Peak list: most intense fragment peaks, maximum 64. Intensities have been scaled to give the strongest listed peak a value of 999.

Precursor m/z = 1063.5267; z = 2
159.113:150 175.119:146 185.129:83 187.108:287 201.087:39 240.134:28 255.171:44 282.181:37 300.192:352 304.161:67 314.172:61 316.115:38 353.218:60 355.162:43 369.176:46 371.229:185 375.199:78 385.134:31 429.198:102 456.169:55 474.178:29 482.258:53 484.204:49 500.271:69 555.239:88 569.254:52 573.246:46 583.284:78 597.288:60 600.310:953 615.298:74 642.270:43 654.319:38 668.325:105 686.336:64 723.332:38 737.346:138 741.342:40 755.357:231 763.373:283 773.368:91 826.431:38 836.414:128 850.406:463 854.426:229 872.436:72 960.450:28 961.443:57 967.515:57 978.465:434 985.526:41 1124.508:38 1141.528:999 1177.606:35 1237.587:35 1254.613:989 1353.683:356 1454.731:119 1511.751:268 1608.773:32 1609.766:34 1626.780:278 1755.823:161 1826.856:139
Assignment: SVIAEDGTVIYQSYPQAER
Est. probability: 99%
Modified residues: none | Formula: C93H144N24O33 | Monoisotopic mass: 2125.0328 Da | Matched intensity: 88% | Backbone bonds with an ion: 16 of 18 | Protein: Penicillin-binding protein 1B (mrcB, A0A6L9JU33) | Protein positions: 640-658 | Residues whose order the peaks leave open: S1-V2, P15-Q16
What each peak is: 159.113 = a2, 175.119 = y1, 185.129 = int. IA, 187.108 = b2, 201.087 = int. AE, 282.181 = b3-H2O, 300.192 = b3, 304.161 = y2, 314.172 = int. IAE, 316.115 = int. AED, 353.218 = b4-H2O, 371.229 = b4, 375.199 = y3, 429.198 = int. IAED, 482.258 = b5-H2O, 500.271 = b5, 583.284 = y5-NH3, 597.288 = b6-H2O, 600.310 = y5, 615.298 = b6, 755.357 = b8-H2O, 763.373 = y6, 773.368 = b8, 850.406 = y7, 854.426 = b9-H2O, 872.436 = b9, 960.450 = y8-H2O, 961.443 = y8-NH3, 967.515 = b10-H2O, 978.465 = y8, 985.526 = b10, 1124.508 = y9-NH3, 1141.528 = y9, 1237.587 = y10-NH3, 1254.613 = y10, 1353.683 = y11, 1454.731 = y12, 1511.751 = y13, 1608.773 = y14-H2O, 1609.766 = y14-H2O iso1, 1626.780 = y14, 1755.823 = y15, 1826.856 = y16

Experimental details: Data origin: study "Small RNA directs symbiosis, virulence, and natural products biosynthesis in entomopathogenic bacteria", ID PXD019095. Taxonomy: Photorhabdus laumondii. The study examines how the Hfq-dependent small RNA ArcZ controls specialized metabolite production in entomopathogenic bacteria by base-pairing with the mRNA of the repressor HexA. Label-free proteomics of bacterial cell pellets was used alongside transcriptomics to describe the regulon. The protease here was trypsin. The experiment used Q Exactive as its mass spectrometer.